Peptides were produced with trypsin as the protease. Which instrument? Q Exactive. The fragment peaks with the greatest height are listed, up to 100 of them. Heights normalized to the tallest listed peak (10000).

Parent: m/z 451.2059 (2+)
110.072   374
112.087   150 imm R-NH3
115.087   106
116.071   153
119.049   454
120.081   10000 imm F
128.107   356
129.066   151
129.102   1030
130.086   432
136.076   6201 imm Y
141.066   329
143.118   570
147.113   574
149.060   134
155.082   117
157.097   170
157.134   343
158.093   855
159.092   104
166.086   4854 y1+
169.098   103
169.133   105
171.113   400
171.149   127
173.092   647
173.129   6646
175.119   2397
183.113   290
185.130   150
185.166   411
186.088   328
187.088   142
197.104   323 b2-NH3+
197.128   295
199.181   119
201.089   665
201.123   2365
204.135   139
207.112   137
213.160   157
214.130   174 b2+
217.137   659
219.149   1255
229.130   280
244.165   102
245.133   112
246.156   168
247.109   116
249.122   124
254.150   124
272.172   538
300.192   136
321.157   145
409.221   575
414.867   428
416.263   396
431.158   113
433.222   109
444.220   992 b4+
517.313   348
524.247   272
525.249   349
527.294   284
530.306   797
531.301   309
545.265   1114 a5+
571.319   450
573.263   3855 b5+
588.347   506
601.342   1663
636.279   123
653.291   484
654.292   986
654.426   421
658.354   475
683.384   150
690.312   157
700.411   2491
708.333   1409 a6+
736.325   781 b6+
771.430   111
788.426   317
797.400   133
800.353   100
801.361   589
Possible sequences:
  GRTEEYF [0.85]
Modified residues: none
Theoretical neutral mass: 900.3977 Da
Error: -0.6 ppm
Bonds covered: 4 of 6
Observed mass: 900.397 Da
Likely interfering peptide: VFEDAYR (2+, m/z 450.22): y1+ 175.119, y3+ 409.221, y4+ 524.247, y5+ 653.291, y6+ 800.353